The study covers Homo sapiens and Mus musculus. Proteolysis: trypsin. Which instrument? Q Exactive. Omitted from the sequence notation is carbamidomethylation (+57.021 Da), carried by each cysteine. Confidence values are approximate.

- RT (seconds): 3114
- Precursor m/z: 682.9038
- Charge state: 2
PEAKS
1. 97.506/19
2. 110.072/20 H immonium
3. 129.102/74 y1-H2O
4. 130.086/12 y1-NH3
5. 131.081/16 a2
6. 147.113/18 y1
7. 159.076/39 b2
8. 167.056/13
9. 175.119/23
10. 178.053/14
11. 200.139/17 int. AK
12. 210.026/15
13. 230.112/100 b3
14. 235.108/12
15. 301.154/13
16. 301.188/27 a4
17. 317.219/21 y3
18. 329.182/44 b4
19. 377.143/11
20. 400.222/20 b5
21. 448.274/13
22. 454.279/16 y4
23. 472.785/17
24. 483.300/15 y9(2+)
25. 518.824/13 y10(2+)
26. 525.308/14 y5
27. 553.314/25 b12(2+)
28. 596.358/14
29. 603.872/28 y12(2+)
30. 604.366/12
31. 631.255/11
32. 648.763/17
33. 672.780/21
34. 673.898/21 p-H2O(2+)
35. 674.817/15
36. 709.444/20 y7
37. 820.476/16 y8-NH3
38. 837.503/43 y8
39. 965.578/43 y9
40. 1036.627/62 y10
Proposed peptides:
* SAAVAKQALAHGLK	0.99
Mods: none | Calculated monoisotopic mass: 1363.7936 Da | Error: -0.4 ppm | Share of listed intensity explained: 75% | Bond coverage: 11 of 13 | Measured neutral mass: 1363.793 Da